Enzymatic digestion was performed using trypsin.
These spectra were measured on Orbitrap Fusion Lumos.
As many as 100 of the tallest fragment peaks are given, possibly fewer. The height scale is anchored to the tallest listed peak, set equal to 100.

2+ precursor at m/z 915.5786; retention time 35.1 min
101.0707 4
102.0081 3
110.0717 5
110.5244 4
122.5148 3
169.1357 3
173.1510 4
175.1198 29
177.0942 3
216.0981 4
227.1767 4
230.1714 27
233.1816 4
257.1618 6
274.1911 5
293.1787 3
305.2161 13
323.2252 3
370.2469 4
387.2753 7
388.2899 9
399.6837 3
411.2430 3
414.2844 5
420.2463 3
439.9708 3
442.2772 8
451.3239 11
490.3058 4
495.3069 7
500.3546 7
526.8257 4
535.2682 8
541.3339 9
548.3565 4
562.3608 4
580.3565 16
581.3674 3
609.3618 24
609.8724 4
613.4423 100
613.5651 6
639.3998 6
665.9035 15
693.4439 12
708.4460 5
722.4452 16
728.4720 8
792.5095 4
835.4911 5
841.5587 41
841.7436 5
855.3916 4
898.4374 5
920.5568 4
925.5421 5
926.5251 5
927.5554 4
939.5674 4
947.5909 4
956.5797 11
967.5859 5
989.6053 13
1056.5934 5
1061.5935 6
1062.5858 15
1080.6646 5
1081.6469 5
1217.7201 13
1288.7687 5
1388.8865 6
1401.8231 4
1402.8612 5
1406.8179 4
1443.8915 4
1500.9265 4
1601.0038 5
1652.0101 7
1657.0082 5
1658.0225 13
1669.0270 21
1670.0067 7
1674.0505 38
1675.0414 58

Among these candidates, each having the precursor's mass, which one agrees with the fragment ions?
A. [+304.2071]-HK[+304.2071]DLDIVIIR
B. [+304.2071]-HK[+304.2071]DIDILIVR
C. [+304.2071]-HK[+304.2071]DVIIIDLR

B

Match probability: 0.99
Peak assignments:
H immonium: 110.0717
y1: 175.1198
int IL: 227.1767
y2-NH3: 257.1618
y2: 274.1911
tag ion: 305.2161
y3-NH3: 370.2469
y3: 387.2753
a1: 414.2844
b1: 442.2772
y4: 500.3546
b5^2+: 609.3618
y5: 613.4423
b6^2+: 665.9035
b7^2+: 722.4452
y6: 728.4720
y7: 841.5587
y8-NH3: 939.5674
y8: 956.5797
b3: 989.6053
b5: 1217.7201
y9: 1388.8865
b7: 1443.8915